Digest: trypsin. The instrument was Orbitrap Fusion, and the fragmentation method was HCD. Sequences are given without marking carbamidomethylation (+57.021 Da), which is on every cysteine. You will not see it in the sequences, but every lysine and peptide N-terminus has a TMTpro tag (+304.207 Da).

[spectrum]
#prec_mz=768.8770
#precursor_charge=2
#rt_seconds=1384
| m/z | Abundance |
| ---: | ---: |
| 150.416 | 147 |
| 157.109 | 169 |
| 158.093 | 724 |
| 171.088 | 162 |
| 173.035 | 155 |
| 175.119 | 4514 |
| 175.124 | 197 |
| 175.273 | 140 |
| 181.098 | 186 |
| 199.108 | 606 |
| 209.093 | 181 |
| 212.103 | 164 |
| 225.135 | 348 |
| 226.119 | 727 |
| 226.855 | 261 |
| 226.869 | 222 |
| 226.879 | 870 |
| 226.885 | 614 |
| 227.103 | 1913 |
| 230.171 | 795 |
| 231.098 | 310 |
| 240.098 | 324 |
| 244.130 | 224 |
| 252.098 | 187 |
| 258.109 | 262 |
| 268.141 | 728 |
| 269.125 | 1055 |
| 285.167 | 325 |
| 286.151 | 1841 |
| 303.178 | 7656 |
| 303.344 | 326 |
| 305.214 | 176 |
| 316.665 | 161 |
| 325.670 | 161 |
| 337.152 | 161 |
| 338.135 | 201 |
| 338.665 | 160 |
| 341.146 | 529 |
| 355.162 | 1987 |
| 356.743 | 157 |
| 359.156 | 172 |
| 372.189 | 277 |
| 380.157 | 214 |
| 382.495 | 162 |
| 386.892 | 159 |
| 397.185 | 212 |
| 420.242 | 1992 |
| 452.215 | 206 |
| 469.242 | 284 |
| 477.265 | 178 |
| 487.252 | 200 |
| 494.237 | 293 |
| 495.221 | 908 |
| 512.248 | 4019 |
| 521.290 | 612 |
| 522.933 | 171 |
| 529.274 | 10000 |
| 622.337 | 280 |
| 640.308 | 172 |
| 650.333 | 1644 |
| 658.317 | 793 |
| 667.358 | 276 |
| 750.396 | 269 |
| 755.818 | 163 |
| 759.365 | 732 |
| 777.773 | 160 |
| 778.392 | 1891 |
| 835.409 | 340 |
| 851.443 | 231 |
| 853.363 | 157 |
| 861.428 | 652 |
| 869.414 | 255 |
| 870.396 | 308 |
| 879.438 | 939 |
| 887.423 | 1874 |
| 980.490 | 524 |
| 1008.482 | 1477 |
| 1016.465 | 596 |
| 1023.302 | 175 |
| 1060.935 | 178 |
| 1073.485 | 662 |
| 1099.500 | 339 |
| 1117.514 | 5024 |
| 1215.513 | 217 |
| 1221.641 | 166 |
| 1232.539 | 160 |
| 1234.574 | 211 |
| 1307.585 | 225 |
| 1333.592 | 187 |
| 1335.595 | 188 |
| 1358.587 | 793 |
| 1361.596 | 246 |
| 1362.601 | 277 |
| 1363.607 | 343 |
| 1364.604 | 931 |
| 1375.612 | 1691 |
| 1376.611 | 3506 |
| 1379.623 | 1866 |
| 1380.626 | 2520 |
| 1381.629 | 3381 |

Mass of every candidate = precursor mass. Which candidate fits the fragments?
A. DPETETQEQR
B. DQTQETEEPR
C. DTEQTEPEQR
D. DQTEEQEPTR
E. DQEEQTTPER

C. Matched fragment ions of the b and y series: 5 for A, 4 for B, 15 for C, 6 for D and 4 for E.

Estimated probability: 0.99
Assigned peaks:
529.27 → y4
303.18 → y2
1117.51 → y9
175.12 → y1
512.25 → y4-NH3
420.24 → b1
355.16 → int(PEQ)
227.10 → int(EP)
778.39 → b4
887.42 → y7
286.15 → y2-NH3
650.33 → b3
1008.48 → b6
879.44 → b5
658.32 → y5
759.37 → y6
158.09 → y1-NH3
861.43 → b5-H2O
521.29 → b2
199.11 → int(EP-CO)
1016.47 → y8
341.15 → int(TEQ-H2O)
980.49 → a6
1099.50 → y9-H2O
285.17 → y2-H2O
240.10 → int(EQ-H2O)
231.10 → int(TE)
870.40 → y7-NH3
622.34 → a3
750.40 → a4
258.11 → int(EQ)
869.41 → y7-H2O
851.44 → a5
1234.57 → b8
209.09 → int(EP-H2O)
305.21 → whole tag
359.16 → int(TEQ)
640.31 → y5-H2O
157.11 → y1-H2O
337.15 → int(PEQ-H2O)